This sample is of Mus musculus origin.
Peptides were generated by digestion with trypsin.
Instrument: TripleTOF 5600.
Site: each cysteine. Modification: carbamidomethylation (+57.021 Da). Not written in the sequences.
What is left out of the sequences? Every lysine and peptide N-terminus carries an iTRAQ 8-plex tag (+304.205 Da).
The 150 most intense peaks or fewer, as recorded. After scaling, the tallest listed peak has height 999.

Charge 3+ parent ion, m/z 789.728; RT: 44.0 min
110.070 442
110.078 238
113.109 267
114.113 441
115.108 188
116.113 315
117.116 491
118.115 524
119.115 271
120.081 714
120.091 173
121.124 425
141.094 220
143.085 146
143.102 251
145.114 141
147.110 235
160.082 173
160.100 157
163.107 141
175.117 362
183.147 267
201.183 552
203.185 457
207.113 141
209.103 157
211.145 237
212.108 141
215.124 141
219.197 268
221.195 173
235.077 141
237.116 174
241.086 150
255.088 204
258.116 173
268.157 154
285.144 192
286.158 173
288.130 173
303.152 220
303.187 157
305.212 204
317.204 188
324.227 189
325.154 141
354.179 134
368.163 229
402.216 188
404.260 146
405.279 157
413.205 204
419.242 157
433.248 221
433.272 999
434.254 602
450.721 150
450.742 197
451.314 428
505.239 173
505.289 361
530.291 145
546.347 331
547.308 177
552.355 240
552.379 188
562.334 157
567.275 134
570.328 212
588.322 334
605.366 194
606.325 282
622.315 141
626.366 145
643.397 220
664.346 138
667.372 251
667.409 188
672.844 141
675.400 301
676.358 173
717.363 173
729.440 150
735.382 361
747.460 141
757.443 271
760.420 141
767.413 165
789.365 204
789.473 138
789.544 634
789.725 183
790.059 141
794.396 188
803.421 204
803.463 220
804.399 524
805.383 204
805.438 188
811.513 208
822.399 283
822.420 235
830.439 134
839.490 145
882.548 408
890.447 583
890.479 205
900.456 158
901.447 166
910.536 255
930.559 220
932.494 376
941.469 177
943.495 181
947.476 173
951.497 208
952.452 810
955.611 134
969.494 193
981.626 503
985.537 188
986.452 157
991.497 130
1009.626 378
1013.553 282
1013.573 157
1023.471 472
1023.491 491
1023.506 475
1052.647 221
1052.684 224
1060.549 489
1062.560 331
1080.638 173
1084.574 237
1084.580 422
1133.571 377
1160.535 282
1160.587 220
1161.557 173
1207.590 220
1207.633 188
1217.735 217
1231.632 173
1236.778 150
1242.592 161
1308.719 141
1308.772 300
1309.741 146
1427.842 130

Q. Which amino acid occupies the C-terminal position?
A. Residue: arginine (R).

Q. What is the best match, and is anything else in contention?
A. {"QLEQEQFHAFEEMIQR": "99%"}

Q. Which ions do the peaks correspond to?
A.
  110.070 imm(H)
  113.109 reporter
  114.113 reporter
  115.108 reporter
  116.113 reporter
  117.116 reporter
  118.115 reporter
  119.115 reporter
  175.117 y(1)+
  305.212 cleaved tag
  405.279 a(1)+
  433.272 b(1)+
  546.347 b(2)+
  547.308 y(4)+
  672.844 b(8)++
  675.400 b(3)+
  676.358 y(5)+
  789.725 prec+++
  790.059 prec+++ iso1
  803.463 b(4)+
  805.383 y(6)+
  932.494 b(5)+
  952.452 y(7)+
  1023.491 y(8)+
  1060.549 b(6)+
  1160.535 y(9)+
  1207.633 b(7)+